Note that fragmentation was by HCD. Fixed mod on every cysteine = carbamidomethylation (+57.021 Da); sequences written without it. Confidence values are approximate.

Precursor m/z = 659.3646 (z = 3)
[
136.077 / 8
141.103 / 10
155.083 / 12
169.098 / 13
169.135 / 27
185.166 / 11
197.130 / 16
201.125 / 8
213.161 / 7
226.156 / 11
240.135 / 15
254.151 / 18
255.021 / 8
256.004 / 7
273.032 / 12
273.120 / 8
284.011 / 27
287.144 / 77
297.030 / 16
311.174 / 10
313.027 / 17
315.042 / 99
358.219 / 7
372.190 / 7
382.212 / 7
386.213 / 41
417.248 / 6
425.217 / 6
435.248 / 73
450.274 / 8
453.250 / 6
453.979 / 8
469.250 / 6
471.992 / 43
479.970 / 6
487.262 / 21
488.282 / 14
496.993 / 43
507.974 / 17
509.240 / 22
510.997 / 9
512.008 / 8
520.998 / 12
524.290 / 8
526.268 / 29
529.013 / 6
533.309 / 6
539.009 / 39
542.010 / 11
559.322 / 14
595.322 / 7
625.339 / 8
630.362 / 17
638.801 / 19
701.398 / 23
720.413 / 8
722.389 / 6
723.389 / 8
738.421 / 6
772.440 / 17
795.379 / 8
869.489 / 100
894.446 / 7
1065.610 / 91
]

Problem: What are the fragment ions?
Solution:
  417.248 y4+
  488.282 y5+ +A
  559.322 y6+ +A
  630.362 y7+ +A
  701.398 y8+ +A
  772.440 y9+ +A
  869.489 y10+ +P
  435.248 y10++
  1065.610 y12+ +PV
  533.309 y12++
  287.144 b2+ +[+42.0106]-ML
  386.213 b3+ +V
  487.262 b4+ +T
  469.250 b4-H2O+
  526.268 b5-H2O+
  795.379 b8-NH3+
  894.446 b9-NH3+
  358.219 a3+
  141.103 internal PA-CO
  155.083 internal PG
  169.098 internal PA
  169.135 internal VP-CO
  185.166 internal LV-CO
  197.130 internal VP
  201.125 internal VT
  213.161 internal LV
  240.135 internal PAA
  254.151 internal PGV
  273.120 internal TGN
  311.174 internal PAAA
  372.190 internal VTGN
  382.212 internal PAAAA
  450.274 internal PGVPV
  453.250 internal PAAAAA

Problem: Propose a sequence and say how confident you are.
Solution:
1) [+42.0106]-MLVTGNPGVPVPAAAAAAAQK: 0.99

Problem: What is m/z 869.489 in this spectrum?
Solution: The signal at m/z 869.489 is annotated y10+: the last 10 residues (PAAAAAAAQK), charge 1+.

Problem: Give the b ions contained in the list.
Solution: b2, b3 and b4.

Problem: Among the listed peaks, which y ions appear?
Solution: y4, y5, y6, y7, y8, y9, y10 and y12.